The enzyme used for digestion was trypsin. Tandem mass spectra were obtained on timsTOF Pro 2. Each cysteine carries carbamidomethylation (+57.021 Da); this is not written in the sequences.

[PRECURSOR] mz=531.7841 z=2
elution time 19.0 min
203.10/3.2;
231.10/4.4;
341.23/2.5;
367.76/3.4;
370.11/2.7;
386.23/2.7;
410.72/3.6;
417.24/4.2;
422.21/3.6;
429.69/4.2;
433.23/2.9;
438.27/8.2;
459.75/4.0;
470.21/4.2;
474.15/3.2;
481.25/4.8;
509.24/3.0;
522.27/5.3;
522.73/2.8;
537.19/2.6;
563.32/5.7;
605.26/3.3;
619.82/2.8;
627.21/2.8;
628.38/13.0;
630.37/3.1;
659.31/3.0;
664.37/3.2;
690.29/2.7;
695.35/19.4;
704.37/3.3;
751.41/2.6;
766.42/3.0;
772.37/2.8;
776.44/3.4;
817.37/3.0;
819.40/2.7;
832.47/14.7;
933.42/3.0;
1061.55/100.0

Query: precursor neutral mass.
Subtract 1.00728 from the m/z and multiply the result by 2: 1061.554 Da.

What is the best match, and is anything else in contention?
TEGFN[+0.9840]RLPK
Certainty: 85%
Alternatives: anything else (prob. 15%)

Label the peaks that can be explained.
mz,ion
832.47,y7
628.38,y5
481.25,y8(2+)
231.10,b2
203.10,a2
819.40,b7

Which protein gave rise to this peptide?
Small ribosomal subunit protein uS2c (rps2, P56797), residues 127 to 135.